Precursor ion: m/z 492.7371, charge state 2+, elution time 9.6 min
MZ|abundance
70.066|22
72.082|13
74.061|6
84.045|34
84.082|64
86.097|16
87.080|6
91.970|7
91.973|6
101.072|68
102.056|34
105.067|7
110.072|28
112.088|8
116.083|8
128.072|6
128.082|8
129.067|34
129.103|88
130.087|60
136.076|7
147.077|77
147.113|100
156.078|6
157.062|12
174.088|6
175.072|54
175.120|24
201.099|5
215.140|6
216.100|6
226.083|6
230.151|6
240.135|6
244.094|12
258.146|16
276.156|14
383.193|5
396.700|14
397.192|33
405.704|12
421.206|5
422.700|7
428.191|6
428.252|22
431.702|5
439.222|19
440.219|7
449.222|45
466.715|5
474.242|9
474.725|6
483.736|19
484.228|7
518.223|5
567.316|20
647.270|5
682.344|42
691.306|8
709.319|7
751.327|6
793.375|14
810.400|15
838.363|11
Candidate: SSQDKYEK
Assignment confidence: 0.99
Mods: none | Intensity explained: 74% | Bond coverage: 7 of 7 | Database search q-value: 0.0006 | Observed mass: 983.460 Da | Residues whose order the peaks leave open: none
Peak identities: 147.113 y1+ | 276.156 y2+ | 439.222 y3+ | 567.316 y4+ | 682.344 y5+ | 810.400 y6+ | 405.704 y6++ | 449.222 y7++ | 175.072 b2+ | 709.319 b6+ | 838.363 b7+ | 129.103 y1-H2O+ | 130.087 y1-NH3+ | 258.146 y2-H2O+ | 421.206 y3-H2O+ | 793.375 y6-NH3+ | 396.700 y6-H2O++ | 397.192 y6-NH3++ | 440.219 y7-H2O++ | 157.062 b2-H2O+ | 691.306 b6-H2O+ | 147.077 a2+ | 483.736 prec-H2O++ | 484.228 prec-NH3++ | 216.100 int. SQ | 244.094 int. QD | 84.045 Imm-E-H2O | 84.082 Imm-K-NH3 | 101.072 Imm-Q | 102.056 Imm-E | 136.076 Imm-Y

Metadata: The sample derives from Homo sapiens. Sample details: strain: U2OS Flp-In/T-REx; material: cells, chromatin-enriched fraction; treatment: UV-C irradiation; dose: 20 J/m2; time: 1 h after UV; medium: DMEM with 10% fetal bovine serum. Digestion of the proteins employed trypsin. These are HCD spectra acquired on Q Exactive.